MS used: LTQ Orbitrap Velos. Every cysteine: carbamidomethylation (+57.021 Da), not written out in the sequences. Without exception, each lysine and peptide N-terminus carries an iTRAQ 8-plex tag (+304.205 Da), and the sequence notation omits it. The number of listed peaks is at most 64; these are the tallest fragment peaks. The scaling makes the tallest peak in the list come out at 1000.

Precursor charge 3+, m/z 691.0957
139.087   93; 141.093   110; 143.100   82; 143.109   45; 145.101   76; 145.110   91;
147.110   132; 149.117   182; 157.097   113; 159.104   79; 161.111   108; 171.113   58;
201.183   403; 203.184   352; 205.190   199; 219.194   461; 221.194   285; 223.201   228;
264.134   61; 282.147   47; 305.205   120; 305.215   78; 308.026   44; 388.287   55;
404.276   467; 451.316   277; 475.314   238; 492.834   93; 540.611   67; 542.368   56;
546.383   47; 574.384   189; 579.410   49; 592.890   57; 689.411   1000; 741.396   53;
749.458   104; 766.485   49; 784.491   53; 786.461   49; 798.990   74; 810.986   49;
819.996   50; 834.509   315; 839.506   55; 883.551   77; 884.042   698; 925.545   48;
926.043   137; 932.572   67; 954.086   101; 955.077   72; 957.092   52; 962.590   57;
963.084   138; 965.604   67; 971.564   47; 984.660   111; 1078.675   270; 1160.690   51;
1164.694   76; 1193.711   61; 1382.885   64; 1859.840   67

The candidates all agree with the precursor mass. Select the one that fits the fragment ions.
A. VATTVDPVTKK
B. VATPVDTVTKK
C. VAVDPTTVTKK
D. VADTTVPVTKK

Best fit: C
Matched b and y ions stand at 9 for A, 10 for B, 15 for C and 9 for D.

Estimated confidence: 0.99
Identified fragments: 689.411 [b(4)]; 404.276 [b(1)]; 834.509 [y(10)++]; 451.316 [y(1)]; 475.314 [b(2)]; 574.384 [b(3)]; 984.660 [y(3)]; 749.458 [y(8)++]; 492.834 [y(3)++]; 305.215 [intact tag]; 798.990 [y(9)++]; 932.572 [internal PTTVTK]; 1382.885 [y(7)]; 592.890 [y(5)++]; 542.368 [y(4)++]; 786.461 [b(5)]; 810.986 [b(10)++]; 546.383 [a(3)]